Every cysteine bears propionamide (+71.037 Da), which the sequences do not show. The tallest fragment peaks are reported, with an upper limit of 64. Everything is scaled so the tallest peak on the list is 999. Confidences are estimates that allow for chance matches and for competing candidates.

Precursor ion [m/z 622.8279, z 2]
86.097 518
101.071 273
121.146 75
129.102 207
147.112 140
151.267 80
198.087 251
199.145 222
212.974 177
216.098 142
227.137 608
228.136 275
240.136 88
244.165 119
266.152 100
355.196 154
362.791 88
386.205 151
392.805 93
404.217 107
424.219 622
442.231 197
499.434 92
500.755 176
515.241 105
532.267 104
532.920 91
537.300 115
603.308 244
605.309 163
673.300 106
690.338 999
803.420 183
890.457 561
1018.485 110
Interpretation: (fo)-VVQSISAQQEK
Match probability: 0.90
Also possible: nothing close
Mods: formylation on the N-terminus
Formula: C52H89N15O20
Monoisotopic mass: 1243.6408 Da
Backbone bonds with an ion: 8 of 10
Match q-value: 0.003
Protein: ATP synthase peripheral stalk subunit b, mitochondrial (ATP5PB, P13619)
Residues: 223-233
Species: Bos taurus
Residues the ladder does not order: V1-V2, Q9-E10
What each peak is: 86.10 (Imm-L/I), 101.07 (Imm-Q), 129.10 (y1-H2O), 147.11 (y1), 198.09 (internal QS-H2O), 199.15 (a2), 216.10 (internal QS), 227.14 (b2), 228.14 (internal VQ), 355.20 (b3), 386.21 (y3-H2O), 404.22 (y3), 424.22 (b4-H2O), 442.23 (b4), 500.76 (y9-H2O 2+), 515.24 (y4-NH3), 532.27 (y4), 537.30 (b5-H2O), 603.31 (y5), 690.34 (y6), 803.42 (y7), 890.46 (y8)

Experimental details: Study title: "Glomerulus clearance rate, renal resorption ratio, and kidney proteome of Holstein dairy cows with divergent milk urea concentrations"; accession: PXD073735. This one is from Bos taurus. Recorded for this sample: strain: German Holstein; material: kidney cortex and medulla; medium: total mixed ration, 15% crude protein. Protease: trypsin. Acquisition was done on Q Exactive HF.